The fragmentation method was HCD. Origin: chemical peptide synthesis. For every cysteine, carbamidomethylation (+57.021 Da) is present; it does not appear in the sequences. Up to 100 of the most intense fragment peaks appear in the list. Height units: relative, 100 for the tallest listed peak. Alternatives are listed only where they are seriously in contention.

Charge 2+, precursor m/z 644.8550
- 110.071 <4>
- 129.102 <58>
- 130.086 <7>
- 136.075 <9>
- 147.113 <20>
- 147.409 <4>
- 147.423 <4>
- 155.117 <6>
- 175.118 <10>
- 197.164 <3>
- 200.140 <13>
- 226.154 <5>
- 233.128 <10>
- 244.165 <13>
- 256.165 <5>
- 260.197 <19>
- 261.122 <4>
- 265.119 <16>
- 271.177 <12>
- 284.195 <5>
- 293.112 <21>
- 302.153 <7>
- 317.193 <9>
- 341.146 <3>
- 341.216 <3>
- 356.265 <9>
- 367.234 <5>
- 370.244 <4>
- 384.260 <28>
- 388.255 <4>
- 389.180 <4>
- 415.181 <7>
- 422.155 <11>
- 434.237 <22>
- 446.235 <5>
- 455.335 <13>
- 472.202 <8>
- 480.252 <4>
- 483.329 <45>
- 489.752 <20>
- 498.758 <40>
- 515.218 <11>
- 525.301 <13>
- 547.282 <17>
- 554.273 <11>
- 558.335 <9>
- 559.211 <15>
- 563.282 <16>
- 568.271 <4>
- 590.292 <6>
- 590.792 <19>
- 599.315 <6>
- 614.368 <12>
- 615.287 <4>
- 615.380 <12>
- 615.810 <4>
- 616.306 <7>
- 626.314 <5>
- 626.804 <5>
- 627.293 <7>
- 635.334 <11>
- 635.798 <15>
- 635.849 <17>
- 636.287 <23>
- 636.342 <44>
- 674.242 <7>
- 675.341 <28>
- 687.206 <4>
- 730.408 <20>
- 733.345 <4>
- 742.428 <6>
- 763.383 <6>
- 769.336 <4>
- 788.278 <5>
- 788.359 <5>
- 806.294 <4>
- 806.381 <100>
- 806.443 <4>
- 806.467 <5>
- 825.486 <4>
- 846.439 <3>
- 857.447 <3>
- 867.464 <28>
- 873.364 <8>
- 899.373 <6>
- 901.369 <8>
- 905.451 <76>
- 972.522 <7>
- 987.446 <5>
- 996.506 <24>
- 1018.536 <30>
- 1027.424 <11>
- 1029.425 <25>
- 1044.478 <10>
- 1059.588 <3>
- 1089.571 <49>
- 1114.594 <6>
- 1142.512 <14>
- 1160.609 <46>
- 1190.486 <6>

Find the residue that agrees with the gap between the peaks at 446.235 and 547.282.
The interval measures 101.047 and matches threonine (T), residue mass 101.048.

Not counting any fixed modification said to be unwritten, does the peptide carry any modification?
No, there is none to report.

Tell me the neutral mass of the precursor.
The neutral mass is 1287.695 Da, from (m/z − 1.00728) × 2.

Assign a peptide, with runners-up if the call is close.
KAALVMQTEAAR
Certainty: near certain, 99%

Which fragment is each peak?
[(175.118, "y1"), (200.140, "b2"), (256.165, "internal-AAL"), (271.177, "b3"), (284.195, "internal-ALV"), (317.193, "y3"), (356.265, "a4"), (367.234, "b4-NH3"), (384.260, "b4"), (446.235, "y4"), (455.335, "a5"), (483.329, "b5"), (547.282, "y5"), (614.368, "b6"), (635.849, "prec-H2O 2+"), (636.342, "prec-NH3 2+"), (675.341, "y6"), (742.428, "b7"), (806.381, "y7"), (905.451, "y8"), (972.522, "b9"), (1018.536, "y9"), (1089.571, "y10"), (1114.594, "b11"), (1160.609, "y11")]

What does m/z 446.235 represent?
Peak m/z 446.235 -> y4: the last 4 residues (EAAR), charge 1+.

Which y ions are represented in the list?
y1, y3, y4, y5, y6, y7, y8, y9, y10 and y11.